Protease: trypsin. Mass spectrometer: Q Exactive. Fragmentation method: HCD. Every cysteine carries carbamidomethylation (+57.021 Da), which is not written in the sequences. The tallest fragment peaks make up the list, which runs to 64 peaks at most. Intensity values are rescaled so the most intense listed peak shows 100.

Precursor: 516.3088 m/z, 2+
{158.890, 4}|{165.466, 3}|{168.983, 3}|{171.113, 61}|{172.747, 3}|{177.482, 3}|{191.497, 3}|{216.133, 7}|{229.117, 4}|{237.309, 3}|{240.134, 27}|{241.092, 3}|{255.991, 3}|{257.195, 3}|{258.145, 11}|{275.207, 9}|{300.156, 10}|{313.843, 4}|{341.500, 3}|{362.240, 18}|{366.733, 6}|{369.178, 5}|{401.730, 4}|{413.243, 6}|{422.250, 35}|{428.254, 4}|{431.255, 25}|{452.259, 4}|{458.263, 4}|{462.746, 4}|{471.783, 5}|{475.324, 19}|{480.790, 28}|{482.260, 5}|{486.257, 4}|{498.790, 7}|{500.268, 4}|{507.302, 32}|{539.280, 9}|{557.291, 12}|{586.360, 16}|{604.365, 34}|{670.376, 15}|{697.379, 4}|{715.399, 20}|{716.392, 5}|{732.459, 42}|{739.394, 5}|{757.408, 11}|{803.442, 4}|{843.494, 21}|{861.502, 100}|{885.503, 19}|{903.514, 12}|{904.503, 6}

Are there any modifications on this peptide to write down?
Modifications to report: none.

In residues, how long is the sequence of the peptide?
It has 9 residues.

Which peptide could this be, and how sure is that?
{"AVEKELSKK": 0.99}

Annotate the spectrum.
171.11 is b2+ | 216.13 is internal SK | 229.12 is internal VE | 240.13 is internal EK-H2O | 257.20 is y2-H2O+ | 258.15 is internal EK | 275.21 is y2+ | 300.16 is b3+ | 362.24 is y3+ | 366.73 is y6++ | 422.25 is y7-H2O++ | 428.25 is b4+ | 431.26 is y7++ | 458.26 is internal KELS | 471.78 is y8-H2O++ | 475.32 is y4+ | 480.79 is y8++ | 486.26 is internal VEKE | 500.27 is internal EKEL | 507.30 is p-H2O++ | 539.28 is b5-H2O+ | 557.29 is b5+ | 586.36 is y5-H2O+ | 604.37 is y5+ | 670.38 is b6+ | 732.46 is y6+ | 739.39 is b7-H2O+ | 757.41 is b7+ | 843.49 is y7-H2O+ | 861.50 is y7+ | 885.50 is b8+